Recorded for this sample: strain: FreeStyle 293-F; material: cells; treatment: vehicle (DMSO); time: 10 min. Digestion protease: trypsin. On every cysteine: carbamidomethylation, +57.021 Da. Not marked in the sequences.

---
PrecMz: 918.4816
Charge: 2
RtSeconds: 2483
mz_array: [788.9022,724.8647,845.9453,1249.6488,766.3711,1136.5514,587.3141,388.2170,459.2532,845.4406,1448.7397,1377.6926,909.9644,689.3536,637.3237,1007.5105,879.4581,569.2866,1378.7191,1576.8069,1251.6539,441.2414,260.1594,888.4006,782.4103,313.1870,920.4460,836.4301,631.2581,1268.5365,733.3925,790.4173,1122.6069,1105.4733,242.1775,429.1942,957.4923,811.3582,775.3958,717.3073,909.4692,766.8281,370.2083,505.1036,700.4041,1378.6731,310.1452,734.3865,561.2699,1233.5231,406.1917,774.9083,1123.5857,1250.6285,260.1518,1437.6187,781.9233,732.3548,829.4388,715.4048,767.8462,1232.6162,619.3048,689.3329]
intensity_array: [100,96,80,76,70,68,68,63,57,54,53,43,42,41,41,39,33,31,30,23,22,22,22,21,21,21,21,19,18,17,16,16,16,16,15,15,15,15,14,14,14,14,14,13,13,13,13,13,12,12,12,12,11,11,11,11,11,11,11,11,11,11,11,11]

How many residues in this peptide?
Residue count: 15.

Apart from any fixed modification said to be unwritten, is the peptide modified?
None.

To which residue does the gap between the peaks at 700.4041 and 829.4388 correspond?
The interval measures 129.0347 and matches glutamate (E), residue mass 129.0426.

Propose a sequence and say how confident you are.
#1 KLHEEEIQELQAQIQ: 99%

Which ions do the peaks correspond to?
260.16	y2
313.19	internal LQA
370.21	y3-H2O
388.22	y3
441.24	y4-H2O
459.25	y4
587.31	y5
637.32	b5
689.35	b11^2
700.40	y6
724.86	b12^2
766.37	b6
788.90	b13^2
829.44	y7
836.43	b14-H2O^2
845.44	b14^2
845.95	b14^2 M+1
879.46	b7
909.47	precursor-H2O^2
909.96	precursor-NH3^2
957.49	y8
1007.51	b8
1136.55	b9
1232.62	b10-NH3
1249.65	b10
1377.69	b11
1448.74	b12
1576.81	b13

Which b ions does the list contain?
b5, b6, b7, b8, b9, b10, b11, b12, b13 and b14.

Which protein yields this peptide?
Vimentin (VIM, P08670), residues 236 to 250.